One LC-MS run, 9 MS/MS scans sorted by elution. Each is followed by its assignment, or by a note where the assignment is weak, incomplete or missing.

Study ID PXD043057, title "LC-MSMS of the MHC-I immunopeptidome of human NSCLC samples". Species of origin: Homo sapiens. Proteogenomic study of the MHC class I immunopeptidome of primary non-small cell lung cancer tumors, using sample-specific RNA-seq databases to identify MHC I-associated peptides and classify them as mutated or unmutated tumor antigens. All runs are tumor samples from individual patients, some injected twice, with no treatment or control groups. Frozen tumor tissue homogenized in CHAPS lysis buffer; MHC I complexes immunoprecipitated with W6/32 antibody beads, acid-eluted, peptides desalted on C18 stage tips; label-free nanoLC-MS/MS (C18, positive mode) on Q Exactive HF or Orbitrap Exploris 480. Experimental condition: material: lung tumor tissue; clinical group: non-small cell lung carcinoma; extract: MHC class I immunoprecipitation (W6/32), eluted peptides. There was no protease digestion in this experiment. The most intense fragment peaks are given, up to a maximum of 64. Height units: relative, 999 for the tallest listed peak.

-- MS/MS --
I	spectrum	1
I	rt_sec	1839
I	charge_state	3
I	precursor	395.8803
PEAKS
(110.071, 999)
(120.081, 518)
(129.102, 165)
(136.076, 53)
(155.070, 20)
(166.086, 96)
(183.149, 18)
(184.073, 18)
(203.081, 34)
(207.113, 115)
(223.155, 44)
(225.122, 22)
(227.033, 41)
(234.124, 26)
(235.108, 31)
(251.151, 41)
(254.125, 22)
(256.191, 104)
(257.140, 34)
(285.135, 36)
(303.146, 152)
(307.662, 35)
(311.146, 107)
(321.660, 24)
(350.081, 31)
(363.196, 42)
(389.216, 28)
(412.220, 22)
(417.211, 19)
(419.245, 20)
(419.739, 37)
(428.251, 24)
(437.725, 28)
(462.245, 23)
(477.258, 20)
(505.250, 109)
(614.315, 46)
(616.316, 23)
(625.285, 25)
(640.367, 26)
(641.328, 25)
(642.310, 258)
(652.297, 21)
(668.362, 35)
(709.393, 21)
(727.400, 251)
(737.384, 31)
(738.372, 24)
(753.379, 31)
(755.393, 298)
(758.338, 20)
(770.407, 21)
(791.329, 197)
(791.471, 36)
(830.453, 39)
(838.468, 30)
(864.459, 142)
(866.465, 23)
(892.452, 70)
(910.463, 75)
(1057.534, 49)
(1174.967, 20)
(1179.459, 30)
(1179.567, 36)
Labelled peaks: no ion series assigned
Best candidate: unidentified

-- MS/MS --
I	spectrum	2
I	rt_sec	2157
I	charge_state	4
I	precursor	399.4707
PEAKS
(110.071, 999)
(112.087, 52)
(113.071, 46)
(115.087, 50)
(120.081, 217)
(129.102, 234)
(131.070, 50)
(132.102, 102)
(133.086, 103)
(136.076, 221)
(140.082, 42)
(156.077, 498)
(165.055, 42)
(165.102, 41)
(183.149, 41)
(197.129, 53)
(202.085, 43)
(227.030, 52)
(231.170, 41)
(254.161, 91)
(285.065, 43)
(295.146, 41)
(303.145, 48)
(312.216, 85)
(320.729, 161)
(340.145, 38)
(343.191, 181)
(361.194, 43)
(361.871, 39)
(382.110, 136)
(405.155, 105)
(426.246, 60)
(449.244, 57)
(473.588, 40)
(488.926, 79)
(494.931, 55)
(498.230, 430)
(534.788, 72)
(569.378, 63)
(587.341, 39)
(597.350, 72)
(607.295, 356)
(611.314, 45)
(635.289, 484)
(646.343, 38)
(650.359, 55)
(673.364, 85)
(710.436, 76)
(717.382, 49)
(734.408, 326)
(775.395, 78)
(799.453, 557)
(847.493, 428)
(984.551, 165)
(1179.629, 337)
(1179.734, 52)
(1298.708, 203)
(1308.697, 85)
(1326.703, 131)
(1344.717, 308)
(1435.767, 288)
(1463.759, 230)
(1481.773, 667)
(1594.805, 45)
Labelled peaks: 156.077 is y1 +H, 303.145 is y2 +F, 587.341 is y4 +RK, 734.408 is y5 +F, 847.493 is y6 +L, 984.551 is y7 +H, 1481.773 is y11, 611.314 is b5, 717.382 is y5-NH3, 1463.759 is y11-H2O, 183.149 is a2, 498.230 is PRED internal, 635.289 is PREDH internal, 110.071 is H immonium, 112.087 is R-NH3 immonium, 120.081 is F immonium
Best candidate: LPREDHLFRKFH
ID confidence: 0.99

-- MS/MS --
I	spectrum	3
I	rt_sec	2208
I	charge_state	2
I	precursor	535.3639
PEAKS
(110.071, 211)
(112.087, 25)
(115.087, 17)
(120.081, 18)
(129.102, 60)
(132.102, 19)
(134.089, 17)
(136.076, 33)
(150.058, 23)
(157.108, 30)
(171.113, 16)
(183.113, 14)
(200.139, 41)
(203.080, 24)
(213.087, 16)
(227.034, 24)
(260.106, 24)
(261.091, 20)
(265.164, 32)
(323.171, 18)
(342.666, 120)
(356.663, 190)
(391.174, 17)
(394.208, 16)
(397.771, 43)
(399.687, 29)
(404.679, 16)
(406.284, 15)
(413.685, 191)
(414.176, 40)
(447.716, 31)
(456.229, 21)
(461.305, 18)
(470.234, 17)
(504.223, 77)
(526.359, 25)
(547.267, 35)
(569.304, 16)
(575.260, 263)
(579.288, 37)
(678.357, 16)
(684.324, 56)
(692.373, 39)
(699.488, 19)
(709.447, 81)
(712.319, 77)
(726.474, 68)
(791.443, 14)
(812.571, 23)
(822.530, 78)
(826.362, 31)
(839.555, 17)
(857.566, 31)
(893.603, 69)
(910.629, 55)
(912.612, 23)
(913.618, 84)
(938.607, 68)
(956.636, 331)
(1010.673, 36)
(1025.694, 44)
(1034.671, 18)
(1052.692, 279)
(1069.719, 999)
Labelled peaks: 132.102 is y1 +L, 699.488 is y6, 812.571 is y7 +I, 913.618 is y8 +T, 726.474 is b6, 839.555 is b7 +L, 709.447 is b6-NH3, 822.530 is b7-NH3, 461.305 is b8-NH3^2, 526.359 is prec-H2O^2, 1069.719 is prec, 112.087 is R-NH3 immonium
Best candidate: RTIAKRLVL
ID confidence: 0.90
Likely also present: RSMEAHNIL [z=2] - 504.223 is b4, 575.260 is b5, 712.319 is b6, 826.362 is b7

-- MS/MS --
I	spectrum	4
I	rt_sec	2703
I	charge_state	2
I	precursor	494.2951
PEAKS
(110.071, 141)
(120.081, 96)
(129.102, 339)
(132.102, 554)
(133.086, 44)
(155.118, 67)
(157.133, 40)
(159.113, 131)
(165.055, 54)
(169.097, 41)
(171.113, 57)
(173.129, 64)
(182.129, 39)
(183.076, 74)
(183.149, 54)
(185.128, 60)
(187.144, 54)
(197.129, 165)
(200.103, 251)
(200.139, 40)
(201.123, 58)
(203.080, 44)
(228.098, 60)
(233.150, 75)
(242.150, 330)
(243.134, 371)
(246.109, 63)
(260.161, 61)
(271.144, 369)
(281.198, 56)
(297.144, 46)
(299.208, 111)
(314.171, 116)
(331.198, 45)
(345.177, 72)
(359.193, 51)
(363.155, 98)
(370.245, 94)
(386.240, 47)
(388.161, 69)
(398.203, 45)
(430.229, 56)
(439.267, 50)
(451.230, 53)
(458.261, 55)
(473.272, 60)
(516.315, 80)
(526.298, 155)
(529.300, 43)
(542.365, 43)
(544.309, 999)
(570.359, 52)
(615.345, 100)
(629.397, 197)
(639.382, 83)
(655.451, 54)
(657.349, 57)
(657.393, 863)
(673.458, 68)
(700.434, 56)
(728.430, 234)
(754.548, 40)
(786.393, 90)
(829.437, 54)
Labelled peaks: 132.102 is y1 +L, 260.161 is y2 +Q, 331.198 is y3 +A, 200.139 is b2 +KA, 299.208 is b3 +V, 386.240 is b4 +S, 473.272 is b5 +S, 544.309 is b6 +A, 657.393 is b7 +I, 728.430 is b8 +A, 242.150 is y2-H2O, 243.134 is y2-NH3, 314.171 is y3-NH3, 182.129 is b2-H2O, 281.198 is b3-H2O, 526.298 is b6-H2O, 639.382 is b7-H2O, 516.315 is a6, 629.397 is a7, 700.434 is a8, 157.133 is AI-CO internal, 171.113 is AV internal, 185.128 is AI internal, 200.103 is AQ internal, 228.098 is SSA-H2O internal, 246.109 is SSA internal, 345.177 is AVSS internal, 359.193 is SSAI internal
Best candidate: KAVSSAIAQL
ID confidence: 0.99

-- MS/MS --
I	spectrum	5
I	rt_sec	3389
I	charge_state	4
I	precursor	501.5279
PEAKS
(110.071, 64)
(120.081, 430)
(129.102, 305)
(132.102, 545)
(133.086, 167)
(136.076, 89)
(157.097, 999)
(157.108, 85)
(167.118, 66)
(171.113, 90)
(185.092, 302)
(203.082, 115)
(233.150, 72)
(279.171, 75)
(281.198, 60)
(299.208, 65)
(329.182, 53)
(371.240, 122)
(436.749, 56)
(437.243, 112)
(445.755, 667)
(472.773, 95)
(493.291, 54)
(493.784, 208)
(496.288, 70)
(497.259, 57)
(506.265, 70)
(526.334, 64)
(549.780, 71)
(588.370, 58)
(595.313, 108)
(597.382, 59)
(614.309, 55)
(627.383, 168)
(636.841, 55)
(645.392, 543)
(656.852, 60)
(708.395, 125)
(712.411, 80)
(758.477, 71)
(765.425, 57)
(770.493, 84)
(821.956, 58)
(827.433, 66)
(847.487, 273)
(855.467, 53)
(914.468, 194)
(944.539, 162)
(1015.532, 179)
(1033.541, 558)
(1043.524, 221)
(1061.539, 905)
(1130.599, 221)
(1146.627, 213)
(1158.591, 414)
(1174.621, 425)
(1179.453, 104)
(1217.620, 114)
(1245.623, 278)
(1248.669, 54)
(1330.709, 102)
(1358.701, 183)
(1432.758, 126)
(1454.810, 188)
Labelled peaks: 132.102 is y1 +L, 233.150 is y2 +T, 588.370 is y6, 645.392 is y7 +G, 758.477 is y8 +L, 185.092 is b2 +SP, 506.265 is b9^2, 549.780 is b10^2 +S, 1245.623 is b11 +F, 1358.701 is b12 +L, 329.182 is y4-H2O, 627.383 is y7-H2O, 497.259 is b9-H2O^2, 614.309 is b11-H2O^2, 157.097 is a2, 1217.620 is a11, 1330.709 is a12, 299.208 is LGK internal, 597.382 is PSRKK internal, 712.411 is PSRKKD internal, 120.081 is F immonium
Best candidate: SPPSRKKDDSFLGKLGGTL
ID confidence: 0.90

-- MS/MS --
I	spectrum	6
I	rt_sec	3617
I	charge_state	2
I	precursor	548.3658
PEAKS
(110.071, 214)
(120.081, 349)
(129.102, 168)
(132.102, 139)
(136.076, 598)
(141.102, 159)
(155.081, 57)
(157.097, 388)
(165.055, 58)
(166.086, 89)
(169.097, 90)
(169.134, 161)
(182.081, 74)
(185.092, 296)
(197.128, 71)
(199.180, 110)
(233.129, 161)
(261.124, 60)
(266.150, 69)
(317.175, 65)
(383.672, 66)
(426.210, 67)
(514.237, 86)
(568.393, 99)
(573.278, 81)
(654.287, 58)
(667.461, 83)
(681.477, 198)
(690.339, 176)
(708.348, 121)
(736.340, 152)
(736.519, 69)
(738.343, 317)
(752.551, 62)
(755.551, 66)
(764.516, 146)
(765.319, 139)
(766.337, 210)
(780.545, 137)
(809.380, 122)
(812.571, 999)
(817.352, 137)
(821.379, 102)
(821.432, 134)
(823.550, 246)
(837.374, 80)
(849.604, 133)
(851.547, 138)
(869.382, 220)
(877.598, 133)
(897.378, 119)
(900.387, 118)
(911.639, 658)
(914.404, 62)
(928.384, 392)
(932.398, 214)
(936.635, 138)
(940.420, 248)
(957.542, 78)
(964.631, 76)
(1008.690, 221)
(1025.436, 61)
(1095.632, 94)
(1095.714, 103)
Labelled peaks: 132.102 is y1 +L, 755.551 is y6, 812.571 is y7 +G, 911.639 is y8 +V, 1008.690 is y9 +P, 185.092 is b2 +SP, 851.547 is b8, 964.631 is b9 +L, 266.150 is b3-H2O, 157.097 is a2, 823.550 is a8, 936.635 is a9
Best candidate: SPVGKRLLLL
ID confidence: 0.99

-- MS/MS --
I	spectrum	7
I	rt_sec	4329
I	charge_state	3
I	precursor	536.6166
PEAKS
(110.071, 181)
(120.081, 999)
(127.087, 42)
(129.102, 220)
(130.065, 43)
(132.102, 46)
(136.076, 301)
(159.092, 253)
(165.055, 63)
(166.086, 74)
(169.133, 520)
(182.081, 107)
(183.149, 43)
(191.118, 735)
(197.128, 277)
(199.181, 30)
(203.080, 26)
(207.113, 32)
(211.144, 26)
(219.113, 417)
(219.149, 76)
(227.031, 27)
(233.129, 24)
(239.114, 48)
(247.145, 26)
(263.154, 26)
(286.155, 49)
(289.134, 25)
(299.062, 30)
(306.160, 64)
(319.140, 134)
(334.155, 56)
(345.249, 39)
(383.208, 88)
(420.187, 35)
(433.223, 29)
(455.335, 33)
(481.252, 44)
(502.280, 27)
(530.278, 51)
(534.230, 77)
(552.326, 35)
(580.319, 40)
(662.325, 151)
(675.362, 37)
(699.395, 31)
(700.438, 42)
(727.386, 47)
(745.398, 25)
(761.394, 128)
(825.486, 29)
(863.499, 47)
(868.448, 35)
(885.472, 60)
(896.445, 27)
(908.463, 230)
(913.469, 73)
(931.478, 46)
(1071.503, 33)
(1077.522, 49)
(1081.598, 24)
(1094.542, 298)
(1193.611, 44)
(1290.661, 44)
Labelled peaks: 182.081 is y1 +Y, 319.140 is y2 +H, 420.187 is y3 +T, 534.230 is y4 +N, 662.325 is y5 +K, 761.394 is y6 +V, 908.463 is y7 +F, 1094.542 is y8 +W, 1193.611 is y9 +V, 1290.661 is y10 +P, 219.113 is b2 +AF, 1077.522 is y8-NH3, 191.118 is a2, 169.133 is VP-CO internal, 197.128 is VP internal, 219.149 is FV-CO internal, 239.114 is TH internal, 247.145 is FV internal, 286.155 is VW internal, 306.160 is WF-CO internal, 334.155 is WF internal, 383.208 is PVW internal, 433.223 is VWF internal, 481.252 is KNTH internal, 530.278 is PVWF internal, 110.071 is H immonium, 120.081 is F immonium, 136.076 is Y immonium, 159.092 is W immonium
Best candidate: AFVPVWFVKNTHY
ID confidence: 0.99

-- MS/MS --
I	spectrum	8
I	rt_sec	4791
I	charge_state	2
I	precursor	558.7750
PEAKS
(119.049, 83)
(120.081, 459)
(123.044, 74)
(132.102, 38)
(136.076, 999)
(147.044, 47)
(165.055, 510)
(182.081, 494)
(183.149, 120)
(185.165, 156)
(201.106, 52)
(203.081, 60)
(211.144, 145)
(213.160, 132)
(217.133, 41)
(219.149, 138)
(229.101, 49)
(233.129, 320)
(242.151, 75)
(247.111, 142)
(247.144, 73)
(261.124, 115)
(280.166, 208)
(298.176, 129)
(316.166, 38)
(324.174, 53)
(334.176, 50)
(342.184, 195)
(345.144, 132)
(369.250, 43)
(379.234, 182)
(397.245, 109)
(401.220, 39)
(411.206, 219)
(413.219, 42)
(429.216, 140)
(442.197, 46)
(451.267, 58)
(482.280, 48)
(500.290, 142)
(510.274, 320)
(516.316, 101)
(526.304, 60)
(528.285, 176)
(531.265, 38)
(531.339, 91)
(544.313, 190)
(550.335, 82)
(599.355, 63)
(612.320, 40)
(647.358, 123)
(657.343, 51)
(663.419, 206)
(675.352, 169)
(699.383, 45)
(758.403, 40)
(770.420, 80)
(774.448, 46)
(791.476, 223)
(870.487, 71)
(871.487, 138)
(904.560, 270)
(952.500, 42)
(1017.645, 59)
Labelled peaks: 182.081 is y1 +Y, 345.144 is y2 +Y, 442.197 is y3 +P, 229.101 is b2 +MP, 342.184 is b3 +L, 429.216 is b4 +S, 528.285 is b5 +V, 675.352 is b6 +F, 324.174 is b3-H2O, 411.206 is b4-H2O, 510.274 is b5-H2O, 657.343 is b6-H2O, 201.106 is a2, 401.220 is a4, 500.290 is a5, 647.358 is a6, 280.166 is PLS-H2O internal, 298.176 is PLS internal, 316.166 is SVF-H2O internal, 334.176 is SVF internal, 397.245 is PLSV internal, 544.313 is PLSVF internal, 120.081 is F immonium, 136.076 is Y immonium
Best candidate: MPLSVFPYY
ID confidence: 0.99
Likely also present: VLLQLVLRY [z=2] - 213.160 is b2, 451.267 is y3, 550.335 is y4, 663.419 is y5, 791.476 is y6, 904.560 is y7, 1017.645 is y8

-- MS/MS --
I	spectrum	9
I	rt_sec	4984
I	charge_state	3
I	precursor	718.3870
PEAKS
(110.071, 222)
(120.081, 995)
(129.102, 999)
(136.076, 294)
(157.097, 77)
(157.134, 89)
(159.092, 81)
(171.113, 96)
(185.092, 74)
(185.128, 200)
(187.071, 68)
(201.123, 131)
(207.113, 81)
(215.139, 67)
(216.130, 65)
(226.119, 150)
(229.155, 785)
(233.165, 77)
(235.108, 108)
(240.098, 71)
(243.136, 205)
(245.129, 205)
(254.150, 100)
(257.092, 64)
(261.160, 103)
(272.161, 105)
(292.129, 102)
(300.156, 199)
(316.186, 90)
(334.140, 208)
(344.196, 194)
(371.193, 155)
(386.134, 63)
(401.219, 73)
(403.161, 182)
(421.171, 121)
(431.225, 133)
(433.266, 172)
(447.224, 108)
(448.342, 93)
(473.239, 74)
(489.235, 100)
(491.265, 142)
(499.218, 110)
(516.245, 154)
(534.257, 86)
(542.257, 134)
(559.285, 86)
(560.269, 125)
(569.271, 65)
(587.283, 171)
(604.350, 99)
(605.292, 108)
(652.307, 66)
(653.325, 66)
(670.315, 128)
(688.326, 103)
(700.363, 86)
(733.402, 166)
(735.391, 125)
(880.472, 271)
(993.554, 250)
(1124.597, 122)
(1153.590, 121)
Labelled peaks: 229.155 is y2 +PL, 316.186 is y3 +S, 733.402 is b6, 880.472 is b7 +F, 993.554 is b8 +L, 1124.597 is b9 +M, 344.196 is PFV internal, 371.193 is IEQ internal, 431.225 is NTKS internal, 491.265 is PFVF internal, 604.350 is PFVFL internal, 735.391 is PFVFLM internal, 120.081 is F immonium
Best candidate: FNKPFVFLMIEQNTKSPL
ID confidence: 0.90